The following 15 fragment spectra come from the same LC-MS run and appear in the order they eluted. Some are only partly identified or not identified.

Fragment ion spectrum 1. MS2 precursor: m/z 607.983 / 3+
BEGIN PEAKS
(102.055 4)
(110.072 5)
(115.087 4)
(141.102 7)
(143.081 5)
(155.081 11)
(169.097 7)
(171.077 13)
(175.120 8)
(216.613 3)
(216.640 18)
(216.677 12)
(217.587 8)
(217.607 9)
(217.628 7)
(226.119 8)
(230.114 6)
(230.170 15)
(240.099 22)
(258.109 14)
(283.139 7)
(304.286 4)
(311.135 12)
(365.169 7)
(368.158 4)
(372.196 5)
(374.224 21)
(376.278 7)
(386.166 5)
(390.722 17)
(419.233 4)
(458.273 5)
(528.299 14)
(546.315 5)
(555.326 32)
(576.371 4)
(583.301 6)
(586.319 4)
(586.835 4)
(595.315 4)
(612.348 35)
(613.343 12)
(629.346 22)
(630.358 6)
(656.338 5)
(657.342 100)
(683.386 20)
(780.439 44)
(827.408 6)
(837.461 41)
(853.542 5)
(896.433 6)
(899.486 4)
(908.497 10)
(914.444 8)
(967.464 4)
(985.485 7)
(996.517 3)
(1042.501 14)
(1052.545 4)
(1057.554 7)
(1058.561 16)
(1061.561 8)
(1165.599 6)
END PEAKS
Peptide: (tmt)-GSPGEP(ox)GSAGPAGPP(ox)GLR
Confidence: fair
Other possibilities: none
Peak annotations: 102.055 imm E, 141.102 int. PA-CO, 143.081 int. P(ox)G-CO, 155.081 int. PG, 169.097 int. PA, 171.077 int. P(ox)G, 175.120 y1, 226.119 int. AGP, 230.170 intact tag, 240.099 int. P(ox)GS-H2O, 258.109 int. P(ox)GS, 283.139 int. GPAG, 374.224 b2, 386.166 int. P(ox)GSAG, 390.722 y8(2+), 419.233 y9(2+), 458.273 y4, 528.299 b4, 555.326 y5, 583.301 y13(2+), 595.315 y6-NH3, 612.348 y6, 629.346 a5, 657.342 b5, 683.386 y7, 780.439 y8, 827.408 b7, 837.461 y9, 896.433 b8-H2O, 908.497 y10, 914.444 b8, 967.464 b9-H2O, 985.485 b9, 1042.501 b10, 1052.545 y12, 1165.599 y13

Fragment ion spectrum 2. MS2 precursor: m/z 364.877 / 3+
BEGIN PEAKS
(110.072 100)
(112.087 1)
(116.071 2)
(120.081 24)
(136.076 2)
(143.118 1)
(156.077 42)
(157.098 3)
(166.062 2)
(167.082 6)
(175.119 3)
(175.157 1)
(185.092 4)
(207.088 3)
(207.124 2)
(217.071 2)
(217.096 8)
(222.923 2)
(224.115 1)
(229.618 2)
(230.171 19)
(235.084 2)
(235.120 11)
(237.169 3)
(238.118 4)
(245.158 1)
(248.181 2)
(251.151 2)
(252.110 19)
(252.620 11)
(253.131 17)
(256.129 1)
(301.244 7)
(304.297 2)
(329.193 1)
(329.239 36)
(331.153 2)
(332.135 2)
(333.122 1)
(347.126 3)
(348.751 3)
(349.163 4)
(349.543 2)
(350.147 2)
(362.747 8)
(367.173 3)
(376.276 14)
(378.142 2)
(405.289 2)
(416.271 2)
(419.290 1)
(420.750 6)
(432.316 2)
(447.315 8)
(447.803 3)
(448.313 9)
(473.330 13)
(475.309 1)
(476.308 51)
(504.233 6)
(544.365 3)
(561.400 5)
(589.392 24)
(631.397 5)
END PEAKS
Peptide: (tmt)-VFIHNPH
Confidence: firm
Other possibilities: none
Peak annotations: 110.072 imm H, 120.081 imm F, 156.077 y1, 224.115 int. HN-CO, 230.171 intact tag, 235.120 y2-H2O, 251.151 int. IH, 252.110 int. HN, 252.620 y4(2+), 253.131 y2, 301.244 a1, 329.239 b1, 349.163 y3-H2O, 350.147 y3-NH3, 367.173 y3, 420.750 b5(2+), 448.313 a2, 476.308 b2, 504.233 y4, 561.400 a3, 589.392 b3

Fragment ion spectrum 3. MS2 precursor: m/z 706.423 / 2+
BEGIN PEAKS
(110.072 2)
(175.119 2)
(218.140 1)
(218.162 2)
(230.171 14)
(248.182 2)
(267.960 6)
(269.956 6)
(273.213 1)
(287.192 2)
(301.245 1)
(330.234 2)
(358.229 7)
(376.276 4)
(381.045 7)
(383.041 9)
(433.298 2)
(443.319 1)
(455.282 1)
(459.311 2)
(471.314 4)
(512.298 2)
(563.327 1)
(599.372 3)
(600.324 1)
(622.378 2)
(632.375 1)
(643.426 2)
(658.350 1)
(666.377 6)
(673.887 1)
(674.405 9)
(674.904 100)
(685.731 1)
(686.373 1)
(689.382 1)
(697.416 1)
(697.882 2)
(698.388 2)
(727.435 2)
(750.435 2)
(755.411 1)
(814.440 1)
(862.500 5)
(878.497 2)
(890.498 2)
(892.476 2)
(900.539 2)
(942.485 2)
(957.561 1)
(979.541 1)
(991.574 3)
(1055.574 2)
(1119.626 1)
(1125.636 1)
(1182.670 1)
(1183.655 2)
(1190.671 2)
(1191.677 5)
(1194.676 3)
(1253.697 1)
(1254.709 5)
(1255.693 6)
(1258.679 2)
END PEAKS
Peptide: (tmt)-GPAGP(ox)SGPIGK(tmt)
Confidence: speculative
Other possibilities: none
Peak annotations: 230.171 intact tag, 287.192 b1, 376.276 y1, 433.298 y2, 455.282 b3, 563.327 y10(2+), 697.416 precursor-H2O(2+), 900.539 y7, 957.561 y8, 979.541 b9

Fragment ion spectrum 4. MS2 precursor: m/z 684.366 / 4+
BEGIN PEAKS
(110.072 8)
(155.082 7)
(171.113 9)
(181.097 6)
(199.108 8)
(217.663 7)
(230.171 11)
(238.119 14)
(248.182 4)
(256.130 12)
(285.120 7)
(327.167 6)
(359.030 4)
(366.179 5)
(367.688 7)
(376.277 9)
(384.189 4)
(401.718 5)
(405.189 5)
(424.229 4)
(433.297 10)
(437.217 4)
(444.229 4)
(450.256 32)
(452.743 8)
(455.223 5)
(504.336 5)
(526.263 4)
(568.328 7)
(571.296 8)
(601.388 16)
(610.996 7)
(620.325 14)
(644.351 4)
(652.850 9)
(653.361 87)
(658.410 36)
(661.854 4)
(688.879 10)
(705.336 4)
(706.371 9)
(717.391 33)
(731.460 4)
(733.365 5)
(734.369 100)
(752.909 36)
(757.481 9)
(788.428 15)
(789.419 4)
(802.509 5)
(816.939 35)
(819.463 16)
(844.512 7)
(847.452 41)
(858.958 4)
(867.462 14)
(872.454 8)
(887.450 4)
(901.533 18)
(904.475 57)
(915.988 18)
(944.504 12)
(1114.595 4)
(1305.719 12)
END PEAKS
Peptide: (tmt)-GYP(ox)GNIGPTGAAGAP(ox)GPHGSVGPAGK(tmt)
Confidence: fair
Other possibilities: none
Peak annotations: 110.072 imm H, 155.082 int. GP, 171.113 int. IG, 181.097 int. PT-H2O, 199.108 int. PT, 230.171 intact tag, 238.119 int. GPT-H2O, 256.130 int. GPT, 285.120 int. P(ox)GN, 327.167 int. PTGA, 376.277 y1, 405.189 int. P(ox)GPH, 433.297 y2, 450.256 b2, 455.223 int. P(ox)GNIG, 504.336 y3, 568.328 y10(2+), 601.388 y4, 610.996 y19(3+), 620.325 b4, 644.351 y12-H2O(2+), 653.361 y12(2+), 658.410 y5, 688.879 y13(2+), 706.371 a5, 717.391 y14(2+), 734.369 b5, 752.909 y15(2+), 757.481 y6, 788.428 y16(2+), 816.939 y17(2+), 819.463 a6, 844.512 y7, 847.452 b6, 867.462 y18(2+), 887.450 b7-NH3, 901.533 y8, 904.475 b7, 915.988 y19(2+), 944.504 y20(2+), 1305.719 y12

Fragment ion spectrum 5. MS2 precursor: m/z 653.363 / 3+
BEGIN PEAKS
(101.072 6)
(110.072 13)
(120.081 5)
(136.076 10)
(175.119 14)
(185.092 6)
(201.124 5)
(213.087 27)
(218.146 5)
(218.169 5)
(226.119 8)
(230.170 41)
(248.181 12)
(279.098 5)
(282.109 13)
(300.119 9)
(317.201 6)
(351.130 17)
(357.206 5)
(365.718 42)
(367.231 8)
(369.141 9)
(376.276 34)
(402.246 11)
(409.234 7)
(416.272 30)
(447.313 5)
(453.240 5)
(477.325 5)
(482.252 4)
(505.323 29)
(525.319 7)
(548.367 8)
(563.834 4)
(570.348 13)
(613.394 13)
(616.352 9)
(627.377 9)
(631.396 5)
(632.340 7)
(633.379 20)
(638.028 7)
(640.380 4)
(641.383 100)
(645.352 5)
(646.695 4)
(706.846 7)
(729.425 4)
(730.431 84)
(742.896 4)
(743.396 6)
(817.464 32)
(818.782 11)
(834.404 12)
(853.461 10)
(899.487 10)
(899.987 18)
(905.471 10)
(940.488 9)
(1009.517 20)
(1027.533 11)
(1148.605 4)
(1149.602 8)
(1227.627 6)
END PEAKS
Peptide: (tmt)-SVPGAPDSSLSPQEK(tmt) selected as M+1
Confidence: firm
Other possibilities: none
Peak annotations: 101.072 imm Q, 185.092 int. SP, 201.124 int. SL, 213.087 int. PD, 226.119 int. PQ, 230.170 intact tag, 282.109 int. PDS-H2O, 300.119 int. PDS, 317.201 b1, 357.206 y4-NH3(2+), 365.718 y4(2+), 376.276 y1, 409.234 y5(2+), 416.272 b2, 482.252 y12(3+), 505.323 y2, 570.348 b4, 616.352 y3-NH3, 633.379 y3, 641.383 b5, 730.431 y4, 817.464 y5, 853.461 b7, 940.488 b8, 1009.517 b9-H2O, 1027.533 b9, 1227.627 b11

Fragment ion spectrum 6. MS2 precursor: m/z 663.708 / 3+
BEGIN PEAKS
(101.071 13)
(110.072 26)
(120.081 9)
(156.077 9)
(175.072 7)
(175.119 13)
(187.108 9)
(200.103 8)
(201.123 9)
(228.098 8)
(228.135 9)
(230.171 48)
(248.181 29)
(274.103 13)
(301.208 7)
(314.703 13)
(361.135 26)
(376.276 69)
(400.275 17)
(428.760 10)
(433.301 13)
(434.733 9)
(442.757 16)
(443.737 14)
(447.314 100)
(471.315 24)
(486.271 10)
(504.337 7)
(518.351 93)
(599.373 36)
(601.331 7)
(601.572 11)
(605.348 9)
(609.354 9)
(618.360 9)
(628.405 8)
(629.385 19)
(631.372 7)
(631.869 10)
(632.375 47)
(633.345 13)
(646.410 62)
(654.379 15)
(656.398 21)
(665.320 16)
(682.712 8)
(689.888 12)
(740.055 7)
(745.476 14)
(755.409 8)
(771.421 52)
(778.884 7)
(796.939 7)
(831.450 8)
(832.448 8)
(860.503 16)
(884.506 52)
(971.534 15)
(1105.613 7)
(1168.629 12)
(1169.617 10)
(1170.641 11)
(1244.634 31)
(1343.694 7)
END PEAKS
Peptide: (tmt)-AVAQGN(deam)LSSADVQAAK(tmt)
Confidence: firm
Other possibilities: none
Peak annotations: 101.071 imm Q, 175.072 int. SS, 200.103 int. AQ, 201.123 int. LS, 228.135 int. VQ, 230.171 intact tag, 274.103 int. SAD, 301.208 b1, 361.135 int. SSAD, 376.276 y1, 400.275 b2, 447.314 y2, 471.315 b3, 518.351 y3, 599.373 b4, 601.331 y10-NH3(2+), 629.385 y4-NH3, 646.410 y4, 656.398 b5, 745.476 y5, 771.421 b6, 860.503 y6, 884.506 b7, 971.534 b8, 1105.613 y9, 1244.634 b11, 1343.694 b12

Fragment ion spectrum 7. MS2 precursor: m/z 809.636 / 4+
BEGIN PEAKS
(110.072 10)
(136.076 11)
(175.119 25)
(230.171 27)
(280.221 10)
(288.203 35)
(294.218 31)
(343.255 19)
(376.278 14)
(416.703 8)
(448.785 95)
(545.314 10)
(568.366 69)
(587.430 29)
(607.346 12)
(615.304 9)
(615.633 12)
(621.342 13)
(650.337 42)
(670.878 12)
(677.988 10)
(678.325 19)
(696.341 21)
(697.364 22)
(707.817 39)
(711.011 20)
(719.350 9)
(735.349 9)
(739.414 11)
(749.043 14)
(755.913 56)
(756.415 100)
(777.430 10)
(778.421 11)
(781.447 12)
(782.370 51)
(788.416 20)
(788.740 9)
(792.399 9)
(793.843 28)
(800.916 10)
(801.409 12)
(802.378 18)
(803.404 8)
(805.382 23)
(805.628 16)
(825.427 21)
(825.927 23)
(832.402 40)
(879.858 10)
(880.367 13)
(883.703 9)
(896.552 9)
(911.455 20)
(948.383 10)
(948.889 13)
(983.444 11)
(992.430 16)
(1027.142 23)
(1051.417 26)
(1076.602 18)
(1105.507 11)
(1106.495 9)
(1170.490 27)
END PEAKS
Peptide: (tmt)-K(tmt)PPDAGGC(cam)VHGDGDMGVLC(cam)PTGC(cam)ELR + a sodium ion in place of a proton (+21.982 Da) (site open)
Confidence: good
Other possibilities: none
Peak annotations: 110.072 imm H, 175.119 y1, 230.171 intact tag, 288.203 y2, 294.218 b1(2+), 416.703 y7(2+), 448.785 b4(2+), 587.430 b1, 615.304 b14(3+), 615.633 b14(3+) isotope, 621.342 b8(2+), 670.878 b9(2+), 677.988 b16(3+), 678.325 b16(3+) isotope, 711.011 b17(3+), 735.349 y6, 739.414 b10(2+), 793.843 y14(2+), 805.382 precursor-NH3(4+), 805.628 precursor-NH3(4+) isotope, 825.427 b12(2+), 825.927 b12(2+) isotope, 832.402 y7, 879.858 y16(2+), 880.367 y16(2+) isotope, 883.703 y25(3+), 896.552 b4, 948.383 y17(2+), 948.889 y17(2+) isotope, 983.444 b24(3+), 992.430 y8, 1105.507 y9, 1170.490 y22(2+)

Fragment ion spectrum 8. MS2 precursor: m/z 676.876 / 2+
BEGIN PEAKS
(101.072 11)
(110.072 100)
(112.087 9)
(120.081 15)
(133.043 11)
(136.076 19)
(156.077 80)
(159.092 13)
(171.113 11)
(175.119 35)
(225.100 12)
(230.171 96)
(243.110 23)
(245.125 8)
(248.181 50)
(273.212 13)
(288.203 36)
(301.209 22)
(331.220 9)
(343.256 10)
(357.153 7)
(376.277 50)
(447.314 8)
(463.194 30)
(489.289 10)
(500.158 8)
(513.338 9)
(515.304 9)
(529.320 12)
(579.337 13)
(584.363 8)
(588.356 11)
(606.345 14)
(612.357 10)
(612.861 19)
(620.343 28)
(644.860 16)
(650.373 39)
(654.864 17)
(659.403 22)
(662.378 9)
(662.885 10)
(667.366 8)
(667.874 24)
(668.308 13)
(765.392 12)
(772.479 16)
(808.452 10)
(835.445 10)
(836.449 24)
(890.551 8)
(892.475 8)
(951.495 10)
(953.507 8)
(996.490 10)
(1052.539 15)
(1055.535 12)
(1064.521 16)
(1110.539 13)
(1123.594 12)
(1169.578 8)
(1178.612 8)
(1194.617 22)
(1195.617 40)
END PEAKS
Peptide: (tmt)-ATSVALTW(diox)SR
Confidence: good
Other possibilities: none
Peak annotations: 112.087 imm R-NH3, 159.092 imm W, 175.119 y1, 230.171 intact tag, 245.125 y2-NH3, 273.212 a1, 301.209 b1, 463.194 y3-NH3, 489.289 b3, 588.356 b4, 659.403 b5, 667.874 precursor-H2O(2+), 765.392 y6, 772.479 b6, 951.495 y8, 1052.539 y9

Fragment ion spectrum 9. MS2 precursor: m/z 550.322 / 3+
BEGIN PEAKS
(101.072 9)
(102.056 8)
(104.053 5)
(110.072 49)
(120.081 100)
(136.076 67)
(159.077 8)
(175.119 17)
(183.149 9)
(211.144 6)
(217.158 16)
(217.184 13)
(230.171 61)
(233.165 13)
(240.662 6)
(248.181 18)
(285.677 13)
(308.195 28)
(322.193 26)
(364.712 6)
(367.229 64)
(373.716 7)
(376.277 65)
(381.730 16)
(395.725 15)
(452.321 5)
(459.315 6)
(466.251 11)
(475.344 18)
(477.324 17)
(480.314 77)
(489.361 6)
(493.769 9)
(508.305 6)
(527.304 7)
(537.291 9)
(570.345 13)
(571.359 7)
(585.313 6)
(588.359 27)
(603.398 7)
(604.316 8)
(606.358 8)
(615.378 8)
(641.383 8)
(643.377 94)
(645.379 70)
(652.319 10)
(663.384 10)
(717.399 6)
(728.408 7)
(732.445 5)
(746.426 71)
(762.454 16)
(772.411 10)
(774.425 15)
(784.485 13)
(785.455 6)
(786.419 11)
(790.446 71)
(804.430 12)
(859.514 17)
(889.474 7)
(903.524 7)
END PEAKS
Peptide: (tmt)-HIYFITGE(-h2o)TK(tmt)
Confidence: fair
Other possibilities: (tmt)-HIYFITGET(-h2o)K(tmt) - speculative; (tmt)-HIYFIT(-h2o)GETK(tmt) - speculative
The doubt is over which residue is modified.
Peak annotations (best match): 110.072 imm H, 120.081 imm F, 136.076 imm Y, 159.077 int. TG, 230.171 intact tag, 240.662 b2(2+), 285.677 y3-H2O(2+), 322.193 b3(2+), 364.712 y5-H2O(2+), 367.229 b1, 373.716 y5(2+), 376.277 y1, 395.725 b4(2+), 452.321 a2, 459.315 y2-H2O, 477.324 y2, 480.314 b2, 570.345 y3-H2O, 588.359 y3, 615.378 a3, 643.377 b3, 645.379 y4, 746.426 y5, 762.454 a4, 790.446 b4, 859.514 y6, 903.524 b5

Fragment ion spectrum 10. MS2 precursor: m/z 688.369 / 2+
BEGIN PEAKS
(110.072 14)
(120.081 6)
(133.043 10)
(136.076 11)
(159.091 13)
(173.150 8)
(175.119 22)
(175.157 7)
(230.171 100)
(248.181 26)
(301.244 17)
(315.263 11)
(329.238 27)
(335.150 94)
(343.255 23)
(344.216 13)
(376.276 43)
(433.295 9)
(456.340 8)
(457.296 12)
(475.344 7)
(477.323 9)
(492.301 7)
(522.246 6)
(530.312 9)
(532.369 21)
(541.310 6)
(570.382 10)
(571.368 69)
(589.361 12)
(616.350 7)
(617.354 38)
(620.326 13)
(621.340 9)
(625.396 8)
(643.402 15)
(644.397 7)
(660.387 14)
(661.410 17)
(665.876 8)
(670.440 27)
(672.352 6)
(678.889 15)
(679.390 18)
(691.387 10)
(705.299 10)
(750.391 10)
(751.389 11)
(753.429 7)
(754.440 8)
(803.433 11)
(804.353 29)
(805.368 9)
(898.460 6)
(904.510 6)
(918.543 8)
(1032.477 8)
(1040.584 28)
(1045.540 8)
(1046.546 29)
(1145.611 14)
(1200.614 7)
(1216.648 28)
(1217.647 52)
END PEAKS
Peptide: (tmt)-LLDVPTGDC(cam)R selected as M+1
Confidence: firm
Other possibilities: none
Peak annotations: 133.043 imm C(cam), 175.119 y1, 230.171 intact tag, 315.263 a1, 335.150 y2, 343.255 b1, 456.340 b2, 571.368 b3, 670.440 b4, 705.299 y6, 1032.477 y9, 1040.584 b8, 1200.614 b9

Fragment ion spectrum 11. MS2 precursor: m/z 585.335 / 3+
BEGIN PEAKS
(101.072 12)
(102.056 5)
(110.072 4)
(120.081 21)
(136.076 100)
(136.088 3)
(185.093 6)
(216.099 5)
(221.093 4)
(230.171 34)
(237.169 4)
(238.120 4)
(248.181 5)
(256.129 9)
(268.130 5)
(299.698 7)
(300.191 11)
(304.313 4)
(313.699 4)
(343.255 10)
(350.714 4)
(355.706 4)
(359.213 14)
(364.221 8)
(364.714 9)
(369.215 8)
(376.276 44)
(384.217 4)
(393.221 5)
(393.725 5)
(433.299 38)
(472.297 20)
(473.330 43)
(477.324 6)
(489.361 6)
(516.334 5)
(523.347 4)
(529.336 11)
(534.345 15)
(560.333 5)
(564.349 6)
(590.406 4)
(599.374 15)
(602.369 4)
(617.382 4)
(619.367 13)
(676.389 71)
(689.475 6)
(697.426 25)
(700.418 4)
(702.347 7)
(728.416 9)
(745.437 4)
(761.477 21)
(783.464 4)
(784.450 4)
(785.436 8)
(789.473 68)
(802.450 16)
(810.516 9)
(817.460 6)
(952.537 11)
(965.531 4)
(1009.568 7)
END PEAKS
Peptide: (tmt)-EIFGLYGQT(-h2o)TGK(tmt)
Confidence: good
Other possibilities: none
Peak annotations: 101.072 imm Q, 102.056 imm E, 120.081 imm F, 136.076 imm Y, 185.093 int. T(-h2o)T, 221.093 int. YG, 230.171 intact tag, 300.191 y4-H2O(2+), 359.213 b1, 364.221 y5-H2O(2+), 364.714 y5-NH3(2+), 376.276 y1, 393.221 y6-NH3(2+), 433.299 y2, 472.297 b2, 516.334 y3-H2O, 534.345 y3, 599.374 y4-H2O, 617.382 y4, 619.367 b3, 676.389 b4, 728.416 y5-NH3, 745.437 y5, 761.477 a5, 784.450 y6-H2O, 785.436 y6-NH3, 789.473 b5, 952.537 b6, 965.531 y7, 1009.568 b7

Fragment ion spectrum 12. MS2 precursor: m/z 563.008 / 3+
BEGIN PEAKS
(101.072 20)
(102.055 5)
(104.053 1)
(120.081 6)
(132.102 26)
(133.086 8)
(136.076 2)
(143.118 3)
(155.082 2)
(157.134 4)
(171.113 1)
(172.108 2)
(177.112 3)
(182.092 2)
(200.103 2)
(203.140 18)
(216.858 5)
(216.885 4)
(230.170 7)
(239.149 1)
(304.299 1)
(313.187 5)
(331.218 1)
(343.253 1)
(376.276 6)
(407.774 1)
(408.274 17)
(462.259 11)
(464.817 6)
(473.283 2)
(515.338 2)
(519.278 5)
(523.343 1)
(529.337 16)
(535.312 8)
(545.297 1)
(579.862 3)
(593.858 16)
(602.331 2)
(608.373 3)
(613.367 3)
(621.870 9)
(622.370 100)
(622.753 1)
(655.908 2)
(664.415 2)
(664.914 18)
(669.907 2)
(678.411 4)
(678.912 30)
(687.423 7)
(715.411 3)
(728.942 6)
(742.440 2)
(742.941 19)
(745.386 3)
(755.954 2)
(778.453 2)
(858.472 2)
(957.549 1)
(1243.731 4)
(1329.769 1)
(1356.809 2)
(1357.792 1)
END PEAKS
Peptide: (tmt)-LK(tmt)DLEEGIQAL
Confidence: firm
Other possibilities: none
Peak annotations: 101.072 imm Q, 102.055 imm E, 132.102 y1, 143.118 int. GI-CO, 171.113 int. GI, 172.108 int. QA-CO, 200.103 int. QA, 203.140 y2, 230.170 intact tag, 313.187 y3-H2O, 343.253 b1, 408.274 b3(2+), 464.817 b4(2+), 529.337 b5(2+), 593.858 b6(2+), 613.367 b7-H2O(2+), 622.370 b7(2+), 669.907 b8-H2O(2+), 678.912 b8(2+), 742.941 b9(2+), 778.453 b10(2+), 1243.731 b7, 1356.809 b8

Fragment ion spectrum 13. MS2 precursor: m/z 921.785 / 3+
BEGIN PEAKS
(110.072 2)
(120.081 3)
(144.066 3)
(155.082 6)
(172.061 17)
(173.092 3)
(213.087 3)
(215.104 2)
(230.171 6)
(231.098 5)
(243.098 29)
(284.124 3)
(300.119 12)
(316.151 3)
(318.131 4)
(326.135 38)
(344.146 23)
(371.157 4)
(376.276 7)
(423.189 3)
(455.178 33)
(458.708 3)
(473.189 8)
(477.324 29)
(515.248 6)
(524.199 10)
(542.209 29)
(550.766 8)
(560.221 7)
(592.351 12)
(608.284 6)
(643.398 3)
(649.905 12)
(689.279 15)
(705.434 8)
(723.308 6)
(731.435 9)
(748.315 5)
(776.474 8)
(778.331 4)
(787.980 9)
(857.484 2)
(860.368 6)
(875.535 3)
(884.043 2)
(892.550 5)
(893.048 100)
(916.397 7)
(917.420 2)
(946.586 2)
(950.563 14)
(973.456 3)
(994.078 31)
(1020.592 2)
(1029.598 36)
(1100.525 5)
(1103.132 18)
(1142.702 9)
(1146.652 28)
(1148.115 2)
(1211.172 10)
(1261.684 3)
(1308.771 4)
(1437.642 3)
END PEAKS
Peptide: (tmt)-NEC(cam)DPALALLSDYVLHN(deam)SNTMR
Confidence: good
Other possibilities: none
Peak annotations: 110.072 imm H, 230.171 intact tag, 608.284 y5, 723.308 y6, 748.315 b4, 860.368 y7, 916.397 b6, 973.456 y8, 1100.525 b8, 1437.642 y12

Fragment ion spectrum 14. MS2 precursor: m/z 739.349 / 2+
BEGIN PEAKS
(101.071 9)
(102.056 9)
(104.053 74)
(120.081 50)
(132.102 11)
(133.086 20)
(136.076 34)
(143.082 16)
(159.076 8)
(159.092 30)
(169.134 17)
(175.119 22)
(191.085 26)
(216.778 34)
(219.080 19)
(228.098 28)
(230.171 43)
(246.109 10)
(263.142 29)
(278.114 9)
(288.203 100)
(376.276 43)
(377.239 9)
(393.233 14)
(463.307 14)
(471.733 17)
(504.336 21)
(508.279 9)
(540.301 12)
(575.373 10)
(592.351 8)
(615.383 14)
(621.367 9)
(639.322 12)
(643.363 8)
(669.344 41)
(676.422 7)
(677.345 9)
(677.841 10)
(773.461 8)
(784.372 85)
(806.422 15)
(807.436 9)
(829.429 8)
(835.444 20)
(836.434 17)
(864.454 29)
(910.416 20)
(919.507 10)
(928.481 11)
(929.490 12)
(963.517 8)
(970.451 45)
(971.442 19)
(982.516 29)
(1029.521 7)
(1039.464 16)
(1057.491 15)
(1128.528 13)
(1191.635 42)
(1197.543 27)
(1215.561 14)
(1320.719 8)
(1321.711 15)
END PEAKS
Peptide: (tmt)-YFEN(deam)WSASMI
Confidence: firm
Other possibilities: none
Peak annotations: 102.056 imm E, 104.053 imm M, 120.081 imm F, 132.102 y1, 136.076 imm Y, 159.092 imm W, 228.098 int. SAS-H2O, 230.171 intact tag, 246.109 int. SAS, 263.142 y2, 393.233 b1, 540.301 b2, 669.344 b3, 784.372 b4, 970.451 b5, 1039.464 b6-H2O, 1057.491 b6, 1128.528 b7, 1197.543 b8-H2O, 1215.561 b8

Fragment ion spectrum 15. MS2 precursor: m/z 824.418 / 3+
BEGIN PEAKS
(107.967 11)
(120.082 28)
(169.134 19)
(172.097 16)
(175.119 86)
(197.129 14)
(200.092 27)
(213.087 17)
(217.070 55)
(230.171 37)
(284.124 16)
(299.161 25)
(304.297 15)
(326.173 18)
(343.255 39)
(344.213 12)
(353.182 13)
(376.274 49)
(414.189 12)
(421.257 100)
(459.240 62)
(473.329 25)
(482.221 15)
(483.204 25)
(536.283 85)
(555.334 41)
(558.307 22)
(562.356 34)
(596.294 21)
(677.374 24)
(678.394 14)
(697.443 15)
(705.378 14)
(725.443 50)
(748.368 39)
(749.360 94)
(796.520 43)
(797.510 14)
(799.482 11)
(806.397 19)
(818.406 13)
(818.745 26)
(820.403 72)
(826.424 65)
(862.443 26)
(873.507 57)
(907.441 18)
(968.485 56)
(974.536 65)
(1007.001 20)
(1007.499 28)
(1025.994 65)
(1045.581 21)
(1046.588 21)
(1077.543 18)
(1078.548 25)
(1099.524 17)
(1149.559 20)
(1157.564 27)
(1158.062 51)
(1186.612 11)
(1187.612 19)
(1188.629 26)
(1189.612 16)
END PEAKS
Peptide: (tmt)-NDVFDSLGVSPDLLPDDFVR with a sodium ion in place of a proton (+21.982 Da); the site is not settled
Confidence: good
Other possibilities: none
Peak annotations: 120.082 imm F, 175.119 y1, 230.171 intact tag, 326.173 int. LPD, 344.213 b1, 421.257 y3, 459.240 b2, 536.283 y4, 558.307 b3, 705.378 b4, 748.368 y6, 818.406 precursor-H2O(3+), 818.745 precursor-NH3(3+), 820.403 b5, 826.424 y15(2+), 907.441 b6, 974.536 y8, 1007.001 y18(2+), 1007.499 y18(2+) isotope, 1077.543 b8

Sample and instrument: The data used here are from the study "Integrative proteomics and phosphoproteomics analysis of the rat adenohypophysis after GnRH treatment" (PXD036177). Organism: Rattus norvegicus. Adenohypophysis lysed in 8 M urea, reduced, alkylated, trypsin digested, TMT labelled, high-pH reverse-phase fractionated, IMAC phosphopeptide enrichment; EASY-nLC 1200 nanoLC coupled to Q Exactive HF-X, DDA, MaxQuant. Experimental condition: material: adenohypophysis; multiplexed conditions: negative control and GnRH (gonadorelin) treated. Protease: trypsin. Fragmentation technique: HCD.